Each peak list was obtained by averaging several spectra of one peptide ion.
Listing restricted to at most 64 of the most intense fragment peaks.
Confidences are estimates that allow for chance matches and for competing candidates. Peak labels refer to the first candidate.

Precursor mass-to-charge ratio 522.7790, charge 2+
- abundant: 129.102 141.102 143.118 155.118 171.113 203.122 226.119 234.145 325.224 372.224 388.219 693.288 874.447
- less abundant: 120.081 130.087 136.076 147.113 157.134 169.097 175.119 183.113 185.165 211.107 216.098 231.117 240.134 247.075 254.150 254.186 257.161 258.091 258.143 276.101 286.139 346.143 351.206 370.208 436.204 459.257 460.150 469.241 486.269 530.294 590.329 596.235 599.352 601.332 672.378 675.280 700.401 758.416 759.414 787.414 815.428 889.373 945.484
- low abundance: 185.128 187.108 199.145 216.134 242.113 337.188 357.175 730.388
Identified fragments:
ion	m/z
y1	147.113
y3	372.224
y4	486.269
y5	599.352
y6	730.388
y7	787.414
y8	874.447
y9	945.484
b2	171.113
b3	258.143
y1-H2O	129.102
y1-NH3	130.087
y2-H2O	257.161
y4-NH3	469.241
b3-H2O	240.134
a2	143.118
internal-ASG	216.098
internal-SGM-H2O	258.091
internal-SGM	276.101
Putative peptide: VASGMLNPQK
P(correct): 99%
Next best: none close
Formula: C44H77N13O14S | Theoretical neutral mass: 1043.5434 Da | Intensity explained: 35% | Bond coverage: 8 of 9 | Residues whose order the peaks leave open: P8-Q9

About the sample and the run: Sample species: Escherichia coli. MS2 fragmentation method: HCD.